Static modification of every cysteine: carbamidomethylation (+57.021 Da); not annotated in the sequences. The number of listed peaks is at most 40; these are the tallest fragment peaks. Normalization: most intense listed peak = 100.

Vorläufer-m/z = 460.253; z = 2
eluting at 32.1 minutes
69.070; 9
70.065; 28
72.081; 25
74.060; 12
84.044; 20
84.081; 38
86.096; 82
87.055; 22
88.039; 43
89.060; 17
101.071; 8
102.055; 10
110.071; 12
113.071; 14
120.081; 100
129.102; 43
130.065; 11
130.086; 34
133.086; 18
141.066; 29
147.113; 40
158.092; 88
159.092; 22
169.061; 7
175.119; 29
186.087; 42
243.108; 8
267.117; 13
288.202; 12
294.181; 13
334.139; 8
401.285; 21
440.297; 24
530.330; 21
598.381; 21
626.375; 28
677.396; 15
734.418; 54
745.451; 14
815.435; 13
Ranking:
1. NAGFEILR (confident)
Modifications: none
Molecular formula: C41H66N12O12
Explained intensity: 51%
Backbone bonds with an ion: 6 of 7
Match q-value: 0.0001
Measured neutral mass: 918.491 Da
Order taken from the database: N1-A2
What each peak is:
175.119  y1
288.202  y2
401.285  y3
530.330  y4
677.396  y5
734.418  y6
186.087  b2
243.108  b3
169.061  b2-NH3
87.055  a1
158.092  a2
334.139  int(GFE)
84.044  immonium E-H2O
86.096  immonium L/I
102.055  immonium E
120.081  immonium F

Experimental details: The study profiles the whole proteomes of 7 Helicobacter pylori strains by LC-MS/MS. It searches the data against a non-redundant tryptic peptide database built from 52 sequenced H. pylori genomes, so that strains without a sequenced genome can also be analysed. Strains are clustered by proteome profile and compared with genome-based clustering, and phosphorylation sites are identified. Sample details: organism: Helicobacter pylori. For digestion, trypsin was used.